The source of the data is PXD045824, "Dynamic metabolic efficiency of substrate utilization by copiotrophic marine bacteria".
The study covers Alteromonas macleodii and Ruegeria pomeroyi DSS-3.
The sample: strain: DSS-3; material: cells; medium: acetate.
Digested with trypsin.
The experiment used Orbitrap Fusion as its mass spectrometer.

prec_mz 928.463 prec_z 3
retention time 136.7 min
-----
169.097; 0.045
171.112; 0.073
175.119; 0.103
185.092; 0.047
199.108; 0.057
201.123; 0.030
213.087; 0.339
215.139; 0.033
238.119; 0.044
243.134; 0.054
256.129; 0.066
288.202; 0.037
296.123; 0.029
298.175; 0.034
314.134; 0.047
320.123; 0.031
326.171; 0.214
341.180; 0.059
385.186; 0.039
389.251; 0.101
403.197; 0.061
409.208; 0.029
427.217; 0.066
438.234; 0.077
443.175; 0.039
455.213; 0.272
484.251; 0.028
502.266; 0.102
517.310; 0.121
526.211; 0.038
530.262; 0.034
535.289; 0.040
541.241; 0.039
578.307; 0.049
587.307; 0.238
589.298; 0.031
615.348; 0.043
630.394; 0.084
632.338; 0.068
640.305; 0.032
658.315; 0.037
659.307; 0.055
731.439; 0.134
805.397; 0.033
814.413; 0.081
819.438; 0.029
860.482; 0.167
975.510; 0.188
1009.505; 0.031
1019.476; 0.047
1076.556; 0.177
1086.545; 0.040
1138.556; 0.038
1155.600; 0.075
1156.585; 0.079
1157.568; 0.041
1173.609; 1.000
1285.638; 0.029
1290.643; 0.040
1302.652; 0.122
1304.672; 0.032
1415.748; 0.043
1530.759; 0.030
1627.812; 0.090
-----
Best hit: YSSPASFVLGFPDLEPTDETIQTLR
How sure: 0.99
Modifications: none | Elemental formula: C126H191N29O42 | Monoisotopic mass: 2782.3701 Da | Species: Ruegeria pomeroyi
What each peak is: 175.119 y1; 288.202 y2; 389.251 y3; 517.310 y4; 630.394 y5; 731.439 y6; 860.482 y7; 975.510 y8; 1076.556 y9; 1173.609 y10; 587.307 y10^2; 1302.652 y11; 1415.748 y12; 1530.759 y13; 1627.812 y14; 814.413 y14^2; 1009.505 b10; 530.262 y9-NH3^2; 1155.600 y10-H2O; 578.307 y10-H2O^2; 1285.638 y11-NH3; 805.397 y14-H2O^2; 320.123 b3-H2O; 1138.556 b11-H2O; 169.097 int PA; 171.112 int LG; 185.092 int SP; 199.108 int PT; 213.087 int PD; 215.139 int TI; 238.119 int SPA-H2O; 243.134 int LE; 256.129 int SPA; 296.123 int PTD-H2O; 314.134 int PTD; 326.171 int PDL; 403.197 int PASF; 443.175 int EPTD; 455.213 int PDLE; 502.266 int PASFV; 615.348 int PASFVL